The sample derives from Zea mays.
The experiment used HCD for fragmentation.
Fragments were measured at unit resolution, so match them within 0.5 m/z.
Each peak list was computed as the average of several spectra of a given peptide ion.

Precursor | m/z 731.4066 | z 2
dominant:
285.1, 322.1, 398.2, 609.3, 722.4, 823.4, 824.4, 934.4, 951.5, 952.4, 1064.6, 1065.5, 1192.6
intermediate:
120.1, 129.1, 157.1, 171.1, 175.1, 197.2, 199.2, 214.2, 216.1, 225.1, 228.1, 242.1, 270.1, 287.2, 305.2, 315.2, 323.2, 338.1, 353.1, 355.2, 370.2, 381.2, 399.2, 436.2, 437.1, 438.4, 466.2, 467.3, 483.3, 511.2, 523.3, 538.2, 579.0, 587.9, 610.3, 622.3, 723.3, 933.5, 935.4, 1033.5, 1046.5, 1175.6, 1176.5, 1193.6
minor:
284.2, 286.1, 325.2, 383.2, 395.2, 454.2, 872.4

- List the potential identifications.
  LGVQLQTIATDFR
Match confidence: 0.99

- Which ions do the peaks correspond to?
  120.1 F immonium, 157.1 y1-H2O, 171.1 b2, 175.1 y1, 242.1 a3, 270.1 b3, 305.2 y2-NH3, 322.1 y2, 370.2 a4, 381.2 b4-NH3, 398.2 b4, 399.2 b4 isotope, 437.1 y3, 483.3 a5, 511.2 b5, 538.2 y4, 587.9 y10-H2O++, 609.3 y5, 610.3 y5 isotope, 622.3 b6-NH3, 823.4 y7, 824.4 y7 isotope, 933.5 y8-H2O, 934.4 y8-NH3, 935.4 y8-NH3 isotope, 951.5 y8, 952.4 y8 isotope, 1046.5 y9-H2O, 1064.6 y9, 1065.5 y9 isotope, 1175.6 y10-NH3, 1176.5 y10-NH3 isotope, 1192.6 y10, 1193.6 y10 isotope